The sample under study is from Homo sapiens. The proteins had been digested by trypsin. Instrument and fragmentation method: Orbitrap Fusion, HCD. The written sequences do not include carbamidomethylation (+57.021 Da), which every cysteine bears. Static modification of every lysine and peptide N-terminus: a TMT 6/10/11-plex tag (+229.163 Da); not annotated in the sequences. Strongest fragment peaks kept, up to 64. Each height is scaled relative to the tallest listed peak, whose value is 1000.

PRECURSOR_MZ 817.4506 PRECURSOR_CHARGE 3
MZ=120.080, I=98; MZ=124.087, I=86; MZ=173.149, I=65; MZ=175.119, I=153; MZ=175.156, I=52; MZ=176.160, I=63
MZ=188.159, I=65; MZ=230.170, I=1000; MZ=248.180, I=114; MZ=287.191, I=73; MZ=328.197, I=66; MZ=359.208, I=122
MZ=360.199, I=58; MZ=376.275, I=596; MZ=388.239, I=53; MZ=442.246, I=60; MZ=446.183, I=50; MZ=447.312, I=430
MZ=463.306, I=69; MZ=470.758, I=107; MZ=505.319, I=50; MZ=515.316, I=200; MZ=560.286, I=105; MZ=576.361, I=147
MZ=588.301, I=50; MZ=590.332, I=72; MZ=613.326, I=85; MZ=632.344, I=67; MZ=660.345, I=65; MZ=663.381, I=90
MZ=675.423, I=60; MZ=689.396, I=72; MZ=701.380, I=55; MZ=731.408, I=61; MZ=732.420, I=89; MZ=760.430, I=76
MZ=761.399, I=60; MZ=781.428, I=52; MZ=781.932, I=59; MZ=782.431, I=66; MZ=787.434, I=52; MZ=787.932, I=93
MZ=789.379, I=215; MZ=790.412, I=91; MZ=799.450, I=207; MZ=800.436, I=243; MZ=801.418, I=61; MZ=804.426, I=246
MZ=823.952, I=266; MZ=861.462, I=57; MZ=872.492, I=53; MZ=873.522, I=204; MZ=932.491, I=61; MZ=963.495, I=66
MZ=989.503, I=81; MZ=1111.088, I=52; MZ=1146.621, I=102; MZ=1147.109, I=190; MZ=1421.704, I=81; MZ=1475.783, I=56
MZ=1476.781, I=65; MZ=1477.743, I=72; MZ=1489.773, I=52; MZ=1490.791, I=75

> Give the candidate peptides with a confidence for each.
1) GTTTVDGAGFGIDRPAELSK | firm, 99%

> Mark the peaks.
cleaved tag 230.170
y1 376.275
y14++ 823.952
b6 804.426
y6 873.522
y7++ 515.316
Imm-F 120.080
b9 989.503
b13 1421.704
b1 287.191
b4 590.332
b5 689.396
y2 463.306
y11++ 731.408
b8 932.491
b7 861.462
b2 388.239

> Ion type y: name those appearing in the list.
y1, y2, y6, y7, y11 and y14.